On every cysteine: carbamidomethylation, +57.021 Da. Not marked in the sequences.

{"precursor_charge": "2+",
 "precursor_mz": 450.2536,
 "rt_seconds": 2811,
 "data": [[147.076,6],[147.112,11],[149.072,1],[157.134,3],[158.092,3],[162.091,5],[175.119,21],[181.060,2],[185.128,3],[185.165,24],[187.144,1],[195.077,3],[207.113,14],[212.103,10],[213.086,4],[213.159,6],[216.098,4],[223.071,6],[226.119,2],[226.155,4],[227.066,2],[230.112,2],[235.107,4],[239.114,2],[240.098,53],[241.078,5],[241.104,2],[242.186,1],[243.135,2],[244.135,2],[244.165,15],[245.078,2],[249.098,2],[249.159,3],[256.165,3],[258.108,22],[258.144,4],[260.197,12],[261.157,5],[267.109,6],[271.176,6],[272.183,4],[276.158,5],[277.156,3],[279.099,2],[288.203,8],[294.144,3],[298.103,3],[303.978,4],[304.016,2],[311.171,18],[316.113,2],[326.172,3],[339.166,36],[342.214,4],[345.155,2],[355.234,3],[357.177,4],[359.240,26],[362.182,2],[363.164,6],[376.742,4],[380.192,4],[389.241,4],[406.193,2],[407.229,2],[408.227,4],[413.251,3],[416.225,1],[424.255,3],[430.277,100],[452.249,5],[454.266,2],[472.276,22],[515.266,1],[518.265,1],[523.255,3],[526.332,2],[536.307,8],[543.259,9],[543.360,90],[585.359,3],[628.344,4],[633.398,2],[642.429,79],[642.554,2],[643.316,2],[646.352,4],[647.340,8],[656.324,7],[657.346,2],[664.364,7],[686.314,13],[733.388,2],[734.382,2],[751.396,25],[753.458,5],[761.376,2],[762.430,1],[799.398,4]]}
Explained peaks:
* 147.112 = y(1)
* 244.165 = y(2)
* 633.398 = y(5)
* 267.109 = b(2)
* 380.192 = b(3)
* 543.259 = b(4)
* 226.155 = y(2)-18
* 249.098 = b(2)-18
* 362.182 = b(3)-18
* 239.114 = a(2)
Possible peptides:
- HELYLPK | 0.75
Observed mass: 898.493 Da

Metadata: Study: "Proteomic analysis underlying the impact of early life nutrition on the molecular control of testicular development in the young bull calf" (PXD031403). The analysed material came from Bos taurus. Experimental condition: material: testes parenchyma. The proteins underwent trypsin digestion. Note that the data were acquired on Q Exactive with HCD fragmentation.